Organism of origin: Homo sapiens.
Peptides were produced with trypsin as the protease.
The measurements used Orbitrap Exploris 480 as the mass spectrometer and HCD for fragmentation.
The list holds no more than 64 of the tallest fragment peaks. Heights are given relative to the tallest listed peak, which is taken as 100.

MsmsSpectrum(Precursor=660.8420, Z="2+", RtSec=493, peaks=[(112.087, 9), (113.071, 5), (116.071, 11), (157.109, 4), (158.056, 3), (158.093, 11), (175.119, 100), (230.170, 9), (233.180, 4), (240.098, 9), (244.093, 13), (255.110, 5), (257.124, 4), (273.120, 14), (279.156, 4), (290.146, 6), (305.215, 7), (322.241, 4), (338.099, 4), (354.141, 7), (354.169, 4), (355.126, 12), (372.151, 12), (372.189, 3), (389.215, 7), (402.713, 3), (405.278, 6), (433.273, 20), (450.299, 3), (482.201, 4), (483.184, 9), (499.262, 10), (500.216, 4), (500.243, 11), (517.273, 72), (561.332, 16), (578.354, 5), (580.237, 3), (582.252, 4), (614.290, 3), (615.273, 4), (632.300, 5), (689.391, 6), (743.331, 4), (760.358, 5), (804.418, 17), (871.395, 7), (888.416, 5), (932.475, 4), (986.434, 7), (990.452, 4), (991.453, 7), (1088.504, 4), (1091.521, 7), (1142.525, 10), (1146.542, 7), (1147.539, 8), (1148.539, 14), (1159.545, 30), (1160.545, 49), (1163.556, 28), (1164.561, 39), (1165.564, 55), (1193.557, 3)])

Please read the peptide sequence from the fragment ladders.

A precursor at m/z 660.8420 with charge 2+ means a neutral mass of 1319.669 Da.

Reading from the C-terminal end, the y series starts at water plus a proton (19.018):
y1 175.119: +156.101 = R
y2 290.146: +115.027 = D
y3 389.215: +99.069 = V
y4 517.273: +128.058 = Q
y5 632.300: +115.027 = D
y6 760.358: +128.058 = Q
y7 888.416: +128.058 = Q
Gap from the last y ion to MH+: 432.26 = Q with the terminal +304.21

The b ions, taken from the N-terminus, build up from a proton (1.007):
b1 433.273: +432.266 = Q with the terminal +304.21
b2 561.332: +128.059 = Q
b3 689.391: +128.059 = Q
b4 804.418: +115.027 = D
b5 932.475: +128.057 = Q
Spacing between the final b ion and MH+ minus water: 370.19 = residues not identified by this step

The matching peptide is (tmtpro)-QQQDQVDR; 1319.675 Da is its calculated mass.

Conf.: 0.99
Interpreted peaks: 112.09 [Imm-R-NH3], 157.11 [y1-H2O], 158.09 [y1-NH3], 175.12 [y1], 244.09 [internal-QD], 257.12 [internal-QQ], 273.12 [y2-NH3], 290.15 [y2], 305.22 [tag ion], 372.15 [internal-QQD], 372.19 [y3-NH3], 389.22 [y3], 405.28 [a1], 433.27 [b1], 499.26 [y4-H2O], 500.24 [y4-NH3], 517.27 [y4], 561.33 [b2], 614.29 [y5-H2O], 615.27 [y5-NH3], 632.30 [y5], 689.39 [b3], 743.33 [y6-NH3], 760.36 [y6], 804.42 [b4], 871.40 [y7-NH3], 888.42 [y7], 932.48 [b5]